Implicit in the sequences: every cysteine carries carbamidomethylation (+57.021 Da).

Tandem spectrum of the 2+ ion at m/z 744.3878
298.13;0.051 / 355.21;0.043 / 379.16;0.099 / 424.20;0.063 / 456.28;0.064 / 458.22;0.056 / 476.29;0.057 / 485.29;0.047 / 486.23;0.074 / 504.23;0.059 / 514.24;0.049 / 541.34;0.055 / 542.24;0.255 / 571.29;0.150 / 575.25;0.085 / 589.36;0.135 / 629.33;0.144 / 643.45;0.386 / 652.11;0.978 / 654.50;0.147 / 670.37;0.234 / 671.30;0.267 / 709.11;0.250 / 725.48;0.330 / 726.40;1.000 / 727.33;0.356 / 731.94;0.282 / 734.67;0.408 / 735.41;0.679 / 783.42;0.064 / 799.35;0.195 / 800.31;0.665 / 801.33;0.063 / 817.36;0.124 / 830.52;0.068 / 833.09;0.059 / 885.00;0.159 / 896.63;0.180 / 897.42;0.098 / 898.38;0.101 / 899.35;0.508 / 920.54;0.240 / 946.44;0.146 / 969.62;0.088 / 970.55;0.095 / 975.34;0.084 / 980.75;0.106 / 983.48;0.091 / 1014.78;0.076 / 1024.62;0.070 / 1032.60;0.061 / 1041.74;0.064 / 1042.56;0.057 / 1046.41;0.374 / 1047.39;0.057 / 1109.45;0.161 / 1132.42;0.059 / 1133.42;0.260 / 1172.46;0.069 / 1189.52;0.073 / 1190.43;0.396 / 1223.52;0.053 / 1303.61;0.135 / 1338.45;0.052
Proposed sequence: LALGSFVEEYNNK(+4) (99%)
Molecular formula: C67H98[2H]4N16O22
Calculated monoisotopic mass: 1486.7606 Da
Error: +0.3 ppm
Protein match: DDB1- and CUL4-associated factor 7 (DCAF7, P61962)
Protein positions: 34-46
Observed mass: 1486.761 Da
Peak labels:
298.13;0.051 (b3) / 355.21;0.043 (b4) / 379.16;0.099 (y3) / 424.20;0.063 (b5-H2O) / 456.28;0.064 (unknown) / 458.22;0.056 (unknown) / 476.29;0.057 (unknown) / 485.29;0.047 (unknown) / 486.23;0.074 (unknown) / 504.23;0.059 (unknown) / 514.24;0.049 (unknown) / 541.34;0.055 (unknown) / 542.24;0.255 (y4) / 571.29;0.150 (b6-H2O) / 575.25;0.085 (unknown) / 589.36;0.135 (b6) / 629.33;0.144 (unknown) / 643.45;0.386 (y11-H2O++) / 652.11;0.978 (y11++) / 654.50;0.147 (unknown) / 670.37;0.234 (b7-H2O) / 671.30;0.267 (y5) / 709.11;0.250 (unknown) / 725.48;0.330 (unknown) / 726.40;1.000 (unknown) / 727.33;0.356 (unknown) / 731.94;0.282 (unknown) / 734.67;0.408 (unknown) / 735.41;0.679 (precursor-H2O++) / 783.42;0.064 (unknown) / 799.35;0.195 (b8-H2O) / 800.31;0.665 (y6) / 801.33;0.063 (y6 iso1) / 817.36;0.124 (b8) / 830.52;0.068 (unknown) / 833.09;0.059 (unknown) / 885.00;0.159 (unknown) / 896.63;0.180 (unknown) / 897.42;0.098 (unknown) / 898.38;0.101 (unknown) / 899.35;0.508 (y7) / 920.54;0.240 (unknown) / 946.44;0.146 (b9) / 969.62;0.088 (unknown) / 970.55;0.095 (unknown) / 975.34;0.084 (unknown) / 980.75;0.106 (unknown) / 983.48;0.091 (unknown) / 1014.78;0.076 (unknown) / 1024.62;0.070 (unknown) / 1032.60;0.061 (unknown) / 1041.74;0.064 (unknown) / 1042.56;0.057 (unknown) / 1046.41;0.374 (y8) / 1047.39;0.057 (y8 iso1) / 1109.45;0.161 (b10) / 1132.42;0.059 (unknown) / 1133.42;0.260 (y9) / 1172.46;0.069 (y10-H2O) / 1189.52;0.073 (unknown) / 1190.43;0.396 (y10) / 1223.52;0.053 (b11) / 1303.61;0.135 (y11) / 1338.45;0.052 (unknown)

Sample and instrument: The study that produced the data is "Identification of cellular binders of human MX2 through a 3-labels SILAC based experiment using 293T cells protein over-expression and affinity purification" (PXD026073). The sample was taken from Homo sapiens. Experimental condition: strain: 293T; material: cell lysate; extract: streptavidin affinity purification. Digestion enzyme: trypsin. Measurements were performed with LTQ Orbitrap Velos as the instrument. MS2 resolution: low (0.5 m/z tolerance).